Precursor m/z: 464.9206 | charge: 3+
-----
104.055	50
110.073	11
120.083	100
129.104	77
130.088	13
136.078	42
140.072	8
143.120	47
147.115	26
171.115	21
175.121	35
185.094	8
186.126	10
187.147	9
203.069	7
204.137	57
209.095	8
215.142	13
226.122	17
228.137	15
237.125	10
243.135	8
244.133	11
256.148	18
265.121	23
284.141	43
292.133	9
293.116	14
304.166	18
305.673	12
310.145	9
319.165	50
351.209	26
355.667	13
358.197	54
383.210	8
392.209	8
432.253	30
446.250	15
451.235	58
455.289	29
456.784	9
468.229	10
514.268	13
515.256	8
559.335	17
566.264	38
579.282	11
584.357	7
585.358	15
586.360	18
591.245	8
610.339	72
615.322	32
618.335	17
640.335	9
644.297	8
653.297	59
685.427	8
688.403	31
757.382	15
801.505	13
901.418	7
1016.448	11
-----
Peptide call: LERPNPATYFGK (prob. 0.99)
PTMs: none
Molecular formula: C64H97N17O18
Monoisotopic mass: 1391.7197 Da
Mass error: +14.5 ppm
Matched intensity: 36%
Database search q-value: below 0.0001
Fragment assignments:
mz,ion
147.12,y_1
204.14,y_2
351.21,y_3
514.27,y_4
615.32,y_5
392.21,y_7++
640.34,y_11++
243.14,b_2
610.34,b_5
305.67,b_5++
129.10,y_1-H2O
130.09,y_1-NH3
186.13,y_2-H2O
215.14,a_2
383.21,int(ERP)
120.08,immonium F
136.08,immonium Y
Likely co-fragmented peptide: MDKDTFSDFER/3 at m/z 464.21, with y_1 175.12, y_2 304.17, y_3 451.24, y_4 566.26, y_5 653.30, y_7 901.42, y_8 1016.45

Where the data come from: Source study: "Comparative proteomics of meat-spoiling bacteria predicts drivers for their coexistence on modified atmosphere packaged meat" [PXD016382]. Experimental condition: material: bacterial cells; medium: meat simulation medium; time: exponential growth phase. The digest was prepared with trypsin. The instrument in this experiment was Q Exactive HF-X; ions were fragmented by HCD.